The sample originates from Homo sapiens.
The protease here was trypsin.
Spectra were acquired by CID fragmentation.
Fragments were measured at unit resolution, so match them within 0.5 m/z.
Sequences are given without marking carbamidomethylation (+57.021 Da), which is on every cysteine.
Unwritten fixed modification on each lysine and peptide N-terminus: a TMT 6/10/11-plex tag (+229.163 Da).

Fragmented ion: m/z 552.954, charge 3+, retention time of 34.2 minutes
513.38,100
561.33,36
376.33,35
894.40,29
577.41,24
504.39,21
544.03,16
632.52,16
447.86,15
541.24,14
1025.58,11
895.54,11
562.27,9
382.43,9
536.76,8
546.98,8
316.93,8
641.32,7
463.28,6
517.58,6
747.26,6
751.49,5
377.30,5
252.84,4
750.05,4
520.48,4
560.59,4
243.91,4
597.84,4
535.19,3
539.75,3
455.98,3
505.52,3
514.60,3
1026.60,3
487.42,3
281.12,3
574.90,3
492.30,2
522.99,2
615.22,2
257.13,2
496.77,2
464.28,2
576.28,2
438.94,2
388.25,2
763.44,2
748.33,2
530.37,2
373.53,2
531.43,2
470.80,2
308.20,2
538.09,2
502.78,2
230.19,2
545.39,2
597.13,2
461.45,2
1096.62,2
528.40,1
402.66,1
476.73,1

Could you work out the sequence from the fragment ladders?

A neutral mass of 1655.840 Da follows from the precursor at m/z 552.954 with charge 3+.

y-ion ladder, read starting at the C-terminus, from H2O plus a proton (19.018):
y1 376.33: +357.31 = K(+229.16)
y2 504.39: +128.06 = Q
y3 561.33: +56.94 = G
y4 632.52: +71.19 = A
Final y -> MH+: 1024.33 = an open gap

b ladder as read from the N-terminus, with a proton (1.007) as the base:
b 747.26: +746.25 = possibly C(+57.02) + K(+229.16), after taking off the terminal +229.16
b 894.40: +147.14 = F
b 1025.58: +131.18 = M

From these steps alone: (746.25 Da)FMAGQK.

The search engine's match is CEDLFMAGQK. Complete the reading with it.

[TMT6plex]-C[Carbamidomethyl]EDL accounts for the 746.25 gap (calc. 746.347).
The whole peptide comes to 1655.842 Da, against 1655.840 measured.

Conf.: 99%
Peak identities:
y2++ 252.84
y4++ 316.93
y1 376.33
y1 isotope 377.30
y5++ 382.43
b5++ 447.86
y6++ 455.98
y2-NH3 487.42
y2 504.39
y2 isotope 505.52
b6++ 513.38
b7-H2O++ 539.75
y3 561.33
y3 isotope 562.27
b8++ 577.41
y4 632.52
b9++ 641.32
b4 747.26
b4 isotope 748.33
b5 894.40
b5 isotope 895.54
b6 1025.58
b6 isotope 1026.60